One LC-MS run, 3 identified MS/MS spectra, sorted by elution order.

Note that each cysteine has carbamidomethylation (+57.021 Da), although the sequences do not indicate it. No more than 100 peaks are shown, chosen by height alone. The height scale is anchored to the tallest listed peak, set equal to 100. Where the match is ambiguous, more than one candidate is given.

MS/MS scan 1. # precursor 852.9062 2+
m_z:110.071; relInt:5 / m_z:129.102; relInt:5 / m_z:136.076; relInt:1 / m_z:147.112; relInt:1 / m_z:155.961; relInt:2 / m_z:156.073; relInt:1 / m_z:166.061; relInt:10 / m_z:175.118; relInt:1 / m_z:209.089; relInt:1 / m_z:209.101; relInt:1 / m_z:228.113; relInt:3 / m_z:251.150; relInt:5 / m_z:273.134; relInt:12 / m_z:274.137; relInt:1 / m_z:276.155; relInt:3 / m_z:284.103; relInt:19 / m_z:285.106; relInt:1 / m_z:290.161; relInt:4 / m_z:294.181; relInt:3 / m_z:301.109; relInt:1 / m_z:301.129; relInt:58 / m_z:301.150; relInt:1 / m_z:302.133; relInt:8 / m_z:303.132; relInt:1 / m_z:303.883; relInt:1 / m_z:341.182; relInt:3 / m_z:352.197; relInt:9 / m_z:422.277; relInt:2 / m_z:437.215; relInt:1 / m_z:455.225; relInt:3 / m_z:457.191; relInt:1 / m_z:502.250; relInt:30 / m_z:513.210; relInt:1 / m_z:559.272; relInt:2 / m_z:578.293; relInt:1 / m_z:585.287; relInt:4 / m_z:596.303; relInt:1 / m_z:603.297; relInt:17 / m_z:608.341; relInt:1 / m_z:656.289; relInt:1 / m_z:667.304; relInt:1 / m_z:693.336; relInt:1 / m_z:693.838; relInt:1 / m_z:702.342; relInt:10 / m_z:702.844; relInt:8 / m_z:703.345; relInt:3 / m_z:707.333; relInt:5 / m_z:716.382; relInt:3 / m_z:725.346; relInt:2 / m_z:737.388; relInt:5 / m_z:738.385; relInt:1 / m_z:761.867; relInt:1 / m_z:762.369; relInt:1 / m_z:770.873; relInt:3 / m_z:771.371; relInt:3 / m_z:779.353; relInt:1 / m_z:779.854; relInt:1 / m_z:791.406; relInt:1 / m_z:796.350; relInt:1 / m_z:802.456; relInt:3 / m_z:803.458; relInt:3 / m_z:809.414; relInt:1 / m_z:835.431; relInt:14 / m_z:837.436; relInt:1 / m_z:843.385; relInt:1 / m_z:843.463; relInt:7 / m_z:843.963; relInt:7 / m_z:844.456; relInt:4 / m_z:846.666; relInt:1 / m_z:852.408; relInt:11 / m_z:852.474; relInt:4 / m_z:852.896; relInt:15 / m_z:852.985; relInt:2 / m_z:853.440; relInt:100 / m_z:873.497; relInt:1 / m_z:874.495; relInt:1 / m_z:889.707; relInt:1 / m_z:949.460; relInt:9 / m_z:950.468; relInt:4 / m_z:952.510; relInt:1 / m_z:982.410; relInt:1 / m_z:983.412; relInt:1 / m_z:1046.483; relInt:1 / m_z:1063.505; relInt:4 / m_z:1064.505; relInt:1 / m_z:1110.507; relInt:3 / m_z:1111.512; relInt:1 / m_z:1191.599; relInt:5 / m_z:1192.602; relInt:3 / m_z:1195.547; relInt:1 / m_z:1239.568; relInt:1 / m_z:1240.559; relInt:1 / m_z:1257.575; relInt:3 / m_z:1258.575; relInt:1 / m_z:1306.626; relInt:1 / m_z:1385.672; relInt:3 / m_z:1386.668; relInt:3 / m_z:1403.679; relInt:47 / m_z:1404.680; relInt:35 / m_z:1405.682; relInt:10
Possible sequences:
1. YHPDKNPDEGEKFK as its M+1 isotope (high, 99%)
Modifications: none; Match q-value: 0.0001; Protein's organism: Homo sapiens
Labelled peaks:
| m/z | ion |
|---|---|
| 110.071 | immonium H |
| 129.102 | y1-H2O+ |
| 136.076 | immonium Y |
| 147.112 | y1+ |
| 273.134 | a2+ |
| 274.137 | a2+ isotope |
| 294.181 | y2+ |
| 301.129 | b2+ |
| 302.133 | b2+ isotope |
| 341.182 | internal PDK |
| 422.277 | y3+ |
| 455.225 | internal PDKN |
| 513.210 | b4+ |
| 596.303 | y10++ |
| 608.341 | y5+ |
| 656.289 | internal PDEGEK |
| 667.304 | internal PDKNPD |
| 693.336 | y12-H2O++ |
| 693.838 | y12-H2O++ isotope |
| 702.342 | y12++ |
| 702.844 | y12++ isotope |
| 703.345 | y12++ 2nd isotope |
| 737.388 | y6+ |
| 738.385 | y6+ isotope |
| 761.867 | y13-H2O++ |
| 762.369 | y13-H2O++ isotope |
| 770.873 | y13++ |
| 771.371 | y13++ isotope |
| 779.353 | b13++ |
| 779.854 | b13++ isotope |
| 852.408 | parent++ |
| 949.460 | y8+ |
| 950.468 | y8+ isotope |
| 1046.483 | y9-NH3+ |
| 1063.505 | y9+ |
| 1064.505 | y9+ isotope |
| 1191.599 | y10+ |
| 1192.602 | y10+ isotope |
| 1306.626 | y11+ |
| 1385.672 | y12-H2O+ |
| 1386.668 | y12-H2O+ isotope |
| 1403.679 | y12+ |
| 1404.680 | y12+ isotope |
| 1405.682 | y12+ 2nd isotope |

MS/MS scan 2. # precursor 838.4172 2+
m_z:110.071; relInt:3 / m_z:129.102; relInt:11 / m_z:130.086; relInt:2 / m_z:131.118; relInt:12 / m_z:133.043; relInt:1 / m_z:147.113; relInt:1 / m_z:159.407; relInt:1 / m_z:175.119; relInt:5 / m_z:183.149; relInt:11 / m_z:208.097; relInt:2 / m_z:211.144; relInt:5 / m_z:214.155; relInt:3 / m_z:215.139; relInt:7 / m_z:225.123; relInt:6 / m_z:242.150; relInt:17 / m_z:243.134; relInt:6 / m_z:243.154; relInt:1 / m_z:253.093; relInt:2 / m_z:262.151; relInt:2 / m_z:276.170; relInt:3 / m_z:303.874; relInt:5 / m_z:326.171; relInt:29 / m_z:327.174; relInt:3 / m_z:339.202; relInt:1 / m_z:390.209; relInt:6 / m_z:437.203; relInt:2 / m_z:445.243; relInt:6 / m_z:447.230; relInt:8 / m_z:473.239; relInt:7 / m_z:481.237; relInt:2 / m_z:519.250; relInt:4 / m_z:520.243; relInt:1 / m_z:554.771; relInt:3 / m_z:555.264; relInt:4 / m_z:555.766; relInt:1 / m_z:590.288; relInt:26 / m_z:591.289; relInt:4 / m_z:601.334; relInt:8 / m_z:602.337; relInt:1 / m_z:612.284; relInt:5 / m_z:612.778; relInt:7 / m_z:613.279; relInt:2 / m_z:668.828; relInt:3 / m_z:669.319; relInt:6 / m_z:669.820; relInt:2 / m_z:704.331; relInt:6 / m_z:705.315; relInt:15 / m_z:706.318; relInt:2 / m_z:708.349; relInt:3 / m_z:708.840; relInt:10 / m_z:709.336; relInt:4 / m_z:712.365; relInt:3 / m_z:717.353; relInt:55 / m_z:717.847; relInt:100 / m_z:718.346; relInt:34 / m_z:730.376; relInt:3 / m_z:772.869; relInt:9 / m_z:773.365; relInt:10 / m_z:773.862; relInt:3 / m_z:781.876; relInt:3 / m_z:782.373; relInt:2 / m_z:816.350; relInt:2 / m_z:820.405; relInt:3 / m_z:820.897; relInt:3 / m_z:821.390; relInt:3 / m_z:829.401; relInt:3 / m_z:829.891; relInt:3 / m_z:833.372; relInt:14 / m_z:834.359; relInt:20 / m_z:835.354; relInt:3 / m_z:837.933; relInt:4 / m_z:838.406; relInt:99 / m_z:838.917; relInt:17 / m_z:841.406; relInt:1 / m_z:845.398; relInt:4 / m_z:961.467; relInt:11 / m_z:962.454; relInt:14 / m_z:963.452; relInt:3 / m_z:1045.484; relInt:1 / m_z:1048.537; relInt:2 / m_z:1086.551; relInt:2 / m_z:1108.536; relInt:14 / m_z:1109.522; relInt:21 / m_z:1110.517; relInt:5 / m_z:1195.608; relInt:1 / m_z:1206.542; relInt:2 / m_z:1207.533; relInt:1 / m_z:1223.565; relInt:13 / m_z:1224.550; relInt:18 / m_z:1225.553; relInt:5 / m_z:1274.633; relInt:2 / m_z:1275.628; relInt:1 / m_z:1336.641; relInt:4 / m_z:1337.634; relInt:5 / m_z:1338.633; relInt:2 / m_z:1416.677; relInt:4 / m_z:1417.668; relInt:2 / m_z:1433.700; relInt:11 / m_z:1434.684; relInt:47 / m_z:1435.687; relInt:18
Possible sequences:
1. LQPLDFKEN[Deamidated]AEQSR (fairly high, 95%)
Modifications: deamidation on N9; Protein's organism: Homo sapiens
Labelled peaks:
| m/z | ion |
|---|---|
| 175.119 | y1+ |
| 183.149 | internal PL-CO |
| 211.144 | internal PL |
| 214.155 | a2+ |
| 225.123 | b2-NH3+ |
| 242.150 | b2+ |
| 243.154 | b2+ isotope |
| 262.151 | y2+ |
| 276.170 | internal FK |
| 326.171 | internal PLD |
| 327.174 | internal PLD isotope |
| 339.202 | b3+ |
| 390.209 | y3+ |
| 473.239 | internal PLDF |
| 519.250 | y4+ |
| 520.243 | internal DFKE |
| 555.264 | y9++ |
| 555.766 | y9++ isotope |
| 590.288 | y5+ |
| 591.289 | y5+ isotope |
| 601.334 | internal PLDFK |
| 602.337 | internal PLDFK isotope |
| 612.778 | y10++ |
| 613.279 | y10++ isotope |
| 669.319 | y11++ |
| 669.820 | y11++ isotope |
| 705.315 | y6+ |
| 706.318 | y6+ isotope |
| 708.840 | y12-H2O++ |
| 709.336 | y12-H2O++ isotope |
| 717.847 | y12++ |
| 718.346 | y12++ isotope |
| 730.376 | internal PLDFKE |
| 772.869 | y13-H2O++ |
| 773.365 | y13-NH3++ |
| 773.862 | y13-NH3++ isotope |
| 781.876 | y13++ |
| 782.373 | y13++ isotope |
| 816.350 | y7-H2O+ |
| 834.359 | y7+ |
| 962.454 | y8+ |
| 963.452 | y8+ isotope |
| 1086.551 | b9+ |
| 1109.522 | y9+ |
| 1110.517 | y9+ isotope |
| 1206.542 | y10-H2O+ |
| 1224.550 | y10+ |
| 1225.553 | y10+ isotope |
| 1337.634 | y11+ |
| 1338.633 | y11+ isotope |
| 1416.677 | y12-H2O+ |
| 1417.668 | y12-H2O+ isotope |
| 1434.684 | y12+ |
| 1435.687 | y12+ isotope |

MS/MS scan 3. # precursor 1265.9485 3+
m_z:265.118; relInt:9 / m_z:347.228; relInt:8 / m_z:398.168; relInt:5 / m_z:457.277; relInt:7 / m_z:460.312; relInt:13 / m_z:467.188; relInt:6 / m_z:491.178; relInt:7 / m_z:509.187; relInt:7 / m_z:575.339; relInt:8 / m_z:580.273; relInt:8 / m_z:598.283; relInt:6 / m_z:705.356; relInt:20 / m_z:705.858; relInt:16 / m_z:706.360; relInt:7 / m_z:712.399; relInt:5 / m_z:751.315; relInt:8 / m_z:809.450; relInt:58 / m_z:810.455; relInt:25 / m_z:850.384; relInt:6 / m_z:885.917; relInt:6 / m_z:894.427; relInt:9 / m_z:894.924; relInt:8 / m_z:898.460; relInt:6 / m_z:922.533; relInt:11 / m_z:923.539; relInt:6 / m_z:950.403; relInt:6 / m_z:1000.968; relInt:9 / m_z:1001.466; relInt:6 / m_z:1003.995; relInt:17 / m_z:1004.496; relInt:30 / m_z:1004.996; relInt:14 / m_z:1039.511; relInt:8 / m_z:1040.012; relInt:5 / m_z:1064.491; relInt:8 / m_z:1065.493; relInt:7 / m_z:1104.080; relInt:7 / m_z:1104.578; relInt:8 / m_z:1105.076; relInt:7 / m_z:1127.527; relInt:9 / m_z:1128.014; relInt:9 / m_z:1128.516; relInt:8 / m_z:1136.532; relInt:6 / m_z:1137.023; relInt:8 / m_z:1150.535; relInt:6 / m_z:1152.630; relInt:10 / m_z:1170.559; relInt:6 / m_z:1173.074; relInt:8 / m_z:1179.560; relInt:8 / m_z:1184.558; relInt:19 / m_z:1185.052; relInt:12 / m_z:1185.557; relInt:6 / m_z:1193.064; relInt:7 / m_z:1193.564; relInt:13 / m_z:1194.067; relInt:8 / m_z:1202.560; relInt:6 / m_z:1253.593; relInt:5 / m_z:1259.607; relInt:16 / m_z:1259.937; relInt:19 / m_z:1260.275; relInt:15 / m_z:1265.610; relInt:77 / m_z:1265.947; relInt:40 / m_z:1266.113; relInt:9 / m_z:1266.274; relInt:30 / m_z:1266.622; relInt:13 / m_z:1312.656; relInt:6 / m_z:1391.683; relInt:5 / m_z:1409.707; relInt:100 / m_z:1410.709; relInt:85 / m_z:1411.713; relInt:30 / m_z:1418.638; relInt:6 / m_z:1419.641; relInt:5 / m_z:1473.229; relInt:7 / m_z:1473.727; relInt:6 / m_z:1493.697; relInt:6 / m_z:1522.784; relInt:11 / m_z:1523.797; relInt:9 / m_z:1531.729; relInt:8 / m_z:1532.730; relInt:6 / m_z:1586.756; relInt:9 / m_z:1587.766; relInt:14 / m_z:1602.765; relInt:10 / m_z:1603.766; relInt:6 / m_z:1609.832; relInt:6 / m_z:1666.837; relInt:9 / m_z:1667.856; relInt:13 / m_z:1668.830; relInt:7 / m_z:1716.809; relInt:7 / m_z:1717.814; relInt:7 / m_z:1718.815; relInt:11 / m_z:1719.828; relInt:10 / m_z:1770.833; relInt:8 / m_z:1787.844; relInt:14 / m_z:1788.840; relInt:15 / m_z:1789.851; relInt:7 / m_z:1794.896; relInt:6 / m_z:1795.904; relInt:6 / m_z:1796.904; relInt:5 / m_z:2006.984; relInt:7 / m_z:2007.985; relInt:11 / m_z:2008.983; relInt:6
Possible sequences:
1. EYTDLEVSHKSEIANAPDGAGSLPCTELPHDLSLK as its M+2 isotope (high, 99%)
Modifications: only the fixed ones; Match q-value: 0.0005; Protein's organism: Homo sapiens
Labelled peaks:
| m/z | ion |
|---|---|
| 265.118 | a2+ |
| 347.228 | y3+ |
| 398.168 | internal NAPD |
| 460.312 | y4+ |
| 491.178 | b4-H2O+ |
| 509.187 | b4+ |
| 575.339 | y5+ |
| 705.356 | y12++ |
| 705.858 | y12++ isotope |
| 706.360 | y12++ 2nd isotope |
| 712.399 | y6+ |
| 751.315 | b6+ |
| 809.450 | y7+ |
| 810.455 | y7+ isotope |
| 850.384 | b7+ |
| 885.917 | b16-NH3++ |
| 894.427 | b16++ |
| 894.924 | b16++ isotope |
| 922.533 | y8+ |
| 923.539 | y8+ isotope |
| 1003.995 | y19++ |
| 1004.496 | y19++ isotope |
| 1004.996 | y19++ 2nd isotope |
| 1039.511 | y20++ |
| 1040.012 | y20++ isotope |
| 1064.491 | b20++ |
| 1127.527 | b22-H2O++ |
| 1128.014 | b22-NH3++ |
| 1128.516 | b22-NH3++ isotope |
| 1136.532 | b22++ |
| 1152.630 | y10+ |
| 1184.558 | b10-H2O+ |
| 1185.557 | b10-H2O+ isotope |
| 1193.064 | b23++ |
| 1193.564 | b23++ isotope |
| 1194.067 | b23++ 2nd isotope |
| 1202.560 | b10+ |
| 1259.607 | parent-NH3+++ |
| 1259.937 | parent-NH3+++ isotope |
| 1260.275 | parent-NH3+++ 2nd isotope |
| 1312.656 | y11+ |
| 1391.683 | y12-H2O+ |
| 1409.707 | y12+ |
| 1410.709 | y12+ isotope |
| 1411.713 | y12+ 2nd isotope |
| 1418.638 | b12+ |
| 1419.641 | b12+ isotope |
| 1522.784 | y13+ |
| 1523.797 | y13+ isotope |
| 1531.729 | b13+ |
| 1532.730 | b13+ isotope |
| 1602.765 | b14+ |
| 1603.766 | b14+ isotope |
| 1609.832 | y14+ |
| 1666.837 | y15+ |
| 1716.809 | b15+ |
| 1717.814 | b15+ isotope |
| 1718.815 | b15+ 2nd isotope |
| 1719.828 | b15+ 3rd isotope |
| 1770.833 | b16-NH3+ |
| 1787.844 | b16+ |
| 1788.840 | b16+ isotope |
| 1789.851 | b16+ 2nd isotope |
| 1794.896 | y17+ |
| 1795.904 | y17+ isotope |
| 1796.904 | y17+ 2nd isotope |
| 2006.984 | y19+ |
| 2007.985 | y19+ isotope |
| 2008.983 | y19+ 2nd isotope |

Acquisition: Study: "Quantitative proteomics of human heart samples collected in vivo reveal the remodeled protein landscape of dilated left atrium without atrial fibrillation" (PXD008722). Taxon: Homo sapiens. Experimental condition: material: right atrium biopsy; clinical group: mitral valve regurgitation; fraction: 10. The proteins underwent trypsin digestion. Acquisition details: instrument Q Exactive, fragmentation HCD.